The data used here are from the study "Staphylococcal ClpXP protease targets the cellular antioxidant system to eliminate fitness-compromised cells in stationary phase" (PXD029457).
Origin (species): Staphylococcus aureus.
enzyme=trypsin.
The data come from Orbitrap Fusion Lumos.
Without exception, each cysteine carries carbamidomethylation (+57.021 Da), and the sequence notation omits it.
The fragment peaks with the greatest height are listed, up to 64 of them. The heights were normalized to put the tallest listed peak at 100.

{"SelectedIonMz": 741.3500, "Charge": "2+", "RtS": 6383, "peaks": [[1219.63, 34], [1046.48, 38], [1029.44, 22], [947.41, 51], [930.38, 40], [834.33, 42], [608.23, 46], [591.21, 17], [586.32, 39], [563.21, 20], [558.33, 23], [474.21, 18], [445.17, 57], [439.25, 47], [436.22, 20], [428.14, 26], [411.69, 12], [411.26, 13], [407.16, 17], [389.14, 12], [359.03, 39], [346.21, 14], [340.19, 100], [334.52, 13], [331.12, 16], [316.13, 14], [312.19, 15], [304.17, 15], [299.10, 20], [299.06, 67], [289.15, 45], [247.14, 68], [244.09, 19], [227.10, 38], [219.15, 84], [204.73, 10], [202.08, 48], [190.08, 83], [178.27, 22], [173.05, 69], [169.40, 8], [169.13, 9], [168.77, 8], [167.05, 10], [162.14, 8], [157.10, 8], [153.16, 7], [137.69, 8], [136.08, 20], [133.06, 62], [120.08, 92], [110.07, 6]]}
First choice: NSNEYPEIVFVGN (0.99)
PTMs: none | Formula: C66H96N16O23 | Calculated monoisotopic mass: 1480.6834 Da | Precursor error: +1.4 ppm | Intensity explained: 78% | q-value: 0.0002 | Source protein: Glucose-6-phosphate isomerase (pgi, P64194) | Position in protein: 101-113 | Neutral mass: 1480.685 Da | Specificity: one end was not made by the enzyme
What each peak is:
int(PEI) 340.19
immonium F 120.08
int(VF-CO) 219.15
y2 190.08
y2-NH3 173.05
int(VF) 247.14
y1 133.06
b4 445.17
b8 947.41
b2 202.08
int(PEIV) 439.25
b5 608.23
y3 289.15
b7 834.33
b8-NH3 930.38
int(PEIVF) 586.32
b9 1046.48
int(PE) 227.10
b4-NH3 428.14
b9-NH3 1029.44
y4 436.22
b3-NH3 299.10
immonium Y 136.08
int(NE) 244.09
int(NEY) 407.16
b5-NH3 591.21
int(SNE) 331.12
int(FVG) 304.17
b3 316.13
int(NEY-H2O) 389.14
int(VG) 157.10